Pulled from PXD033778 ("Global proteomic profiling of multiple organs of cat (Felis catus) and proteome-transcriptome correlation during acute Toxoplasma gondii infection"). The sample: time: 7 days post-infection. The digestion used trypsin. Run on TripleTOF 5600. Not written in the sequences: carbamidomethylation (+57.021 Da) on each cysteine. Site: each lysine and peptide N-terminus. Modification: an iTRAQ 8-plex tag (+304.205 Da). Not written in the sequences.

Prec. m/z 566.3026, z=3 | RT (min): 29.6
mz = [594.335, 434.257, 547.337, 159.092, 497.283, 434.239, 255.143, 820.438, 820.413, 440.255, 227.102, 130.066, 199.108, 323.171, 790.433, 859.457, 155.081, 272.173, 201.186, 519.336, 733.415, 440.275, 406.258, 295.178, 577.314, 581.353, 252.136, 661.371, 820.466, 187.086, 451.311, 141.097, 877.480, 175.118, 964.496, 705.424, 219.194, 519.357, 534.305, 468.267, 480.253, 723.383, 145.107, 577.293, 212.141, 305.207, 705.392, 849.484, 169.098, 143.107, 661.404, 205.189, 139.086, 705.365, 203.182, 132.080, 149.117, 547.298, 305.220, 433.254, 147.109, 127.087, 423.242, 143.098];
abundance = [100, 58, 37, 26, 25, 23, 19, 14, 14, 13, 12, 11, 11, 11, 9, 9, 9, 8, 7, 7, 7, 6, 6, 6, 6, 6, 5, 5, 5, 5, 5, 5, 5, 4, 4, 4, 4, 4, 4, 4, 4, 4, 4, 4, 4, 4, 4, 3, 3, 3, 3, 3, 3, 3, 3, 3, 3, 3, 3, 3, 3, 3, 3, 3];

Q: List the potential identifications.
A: ELWGSPEPGPAPR
Confidence: high

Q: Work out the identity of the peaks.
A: 175.12 y(1), 272.17 y(2), 440.26 y(4), 497.28 y(5), 594.34 y(6), 723.38 y(7), 820.44 y(8), 964.50 y(10), 434.26 b(1), 547.34 b(2), 733.42 b(3), 790.43 b(4), 877.48 b(5), 255.14 y(2)-NH3, 423.24 y(4)-NH3, 480.25 y(5)-NH3, 577.31 y(6)-NH3, 705.37 y(7)-H2O, 859.46 b(5)-H2O, 406.26 a(1), 519.34 a(2), 705.42 a(3), 127.09 int PG-CO, 155.08 int PG, 169.10 int PA, 199.11 int PE-CO, 227.10 int PE, 252.14 int PGP, 323.17 int PGPA, 159.09 W immonium

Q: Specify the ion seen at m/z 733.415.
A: At m/z 733.415: b(3), corresponding to the first 3 residues (ELW), charge 1+.